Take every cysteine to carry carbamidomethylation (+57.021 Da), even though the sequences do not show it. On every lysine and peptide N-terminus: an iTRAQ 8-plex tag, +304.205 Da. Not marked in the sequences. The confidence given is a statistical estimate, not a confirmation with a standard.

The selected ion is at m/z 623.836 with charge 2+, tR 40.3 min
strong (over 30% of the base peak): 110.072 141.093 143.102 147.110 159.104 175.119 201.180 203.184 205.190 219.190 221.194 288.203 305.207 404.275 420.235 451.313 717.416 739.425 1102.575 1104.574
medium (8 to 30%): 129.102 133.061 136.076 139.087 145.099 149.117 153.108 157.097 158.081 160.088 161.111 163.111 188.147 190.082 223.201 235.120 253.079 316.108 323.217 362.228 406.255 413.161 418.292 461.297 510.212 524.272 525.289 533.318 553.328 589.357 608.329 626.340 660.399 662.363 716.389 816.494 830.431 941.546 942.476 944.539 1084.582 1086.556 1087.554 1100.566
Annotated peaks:
ion	m/z
y1 +R	175.119
y2 +L	288.203
b1 +T	406.255
b2 +F	553.328
b3 +Y	716.389
b4 +N	830.431
Imm-Y	136.076
Assignment: TFYNELR
Confidence: 0.90
Elemental formula: C50[13C]7H87N14[15N]O16 | Explained intensity: 10% | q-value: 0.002 | Precursor neutral mass: 1245.657 Da | Order not shown by the fragments: none

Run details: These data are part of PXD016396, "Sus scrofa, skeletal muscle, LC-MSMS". The sample was taken from Sus scrofa domesticus. Sample conditions: run type: fraction series; strain: Duroc x Landrace x Large White crossbred; material: longissimus dorsi skeletal muscle; multiplexed diets: control (1.31% lysine), lysine deficiency (0.83% lysine), lysine rescue, pooled reference; fraction: 14. Digest: trypsin. MS2 spectra: HCD, acquired on Orbitrap Fusion.